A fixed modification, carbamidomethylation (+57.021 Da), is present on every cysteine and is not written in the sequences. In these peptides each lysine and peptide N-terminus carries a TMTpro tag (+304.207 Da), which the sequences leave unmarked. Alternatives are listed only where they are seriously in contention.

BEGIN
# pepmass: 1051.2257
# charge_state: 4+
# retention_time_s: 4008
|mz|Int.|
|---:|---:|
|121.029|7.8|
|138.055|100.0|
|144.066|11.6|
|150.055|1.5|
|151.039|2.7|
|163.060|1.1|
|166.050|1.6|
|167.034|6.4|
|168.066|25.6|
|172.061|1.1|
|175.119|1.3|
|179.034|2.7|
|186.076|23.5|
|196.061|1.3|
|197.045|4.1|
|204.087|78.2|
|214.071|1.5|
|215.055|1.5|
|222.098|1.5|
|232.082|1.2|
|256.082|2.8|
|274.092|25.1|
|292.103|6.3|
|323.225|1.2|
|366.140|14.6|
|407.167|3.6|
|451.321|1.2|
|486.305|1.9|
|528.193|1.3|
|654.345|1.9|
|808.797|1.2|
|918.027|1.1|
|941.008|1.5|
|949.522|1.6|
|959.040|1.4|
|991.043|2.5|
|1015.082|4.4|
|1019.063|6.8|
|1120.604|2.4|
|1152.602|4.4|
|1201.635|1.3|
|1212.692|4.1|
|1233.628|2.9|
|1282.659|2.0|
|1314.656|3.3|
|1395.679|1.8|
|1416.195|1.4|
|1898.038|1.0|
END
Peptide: M[+15.9949]IENGSLSFLPTLR with an N-glycan of about 2304 Da, composition not settled
Confidence: 90%
Next best: none found
Observed mass: 4200.874 Da
Identified fragments: 138.055 HexNAc fragment oxonium, 204.087 HexNAc oxonium, 168.066 HexNAc-2H2O oxonium, 274.092 NeuAc-H2O oxonium, 186.076 HexNAc-H2O oxonium, 366.140 HexHexNAc oxonium, 144.066 HexNAc fragment oxonium, 292.103 NeuAc oxonium, 1152.602 b8, 1314.656 Y4++, 1233.628 Y3++, 486.305 y4, 1395.679 Y5++, 949.522 Y0++, 528.193 Hex2HexNAc oxonium, 175.119 y1, 1898.038 Y0

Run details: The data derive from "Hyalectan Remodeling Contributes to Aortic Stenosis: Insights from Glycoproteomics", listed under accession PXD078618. Species: Homo sapiens. Sample details: material: aortic valve leaflet; extract: guanidine HCl extract, glycopeptide enriched (HILIC-Z); multiplexed groups: control valve, noncalcified and calcified regions of diseased valve, pooled reference. The sample was digested using trypsin. Precursors were fragmented using HCD; instrument: Orbitrap Ascend.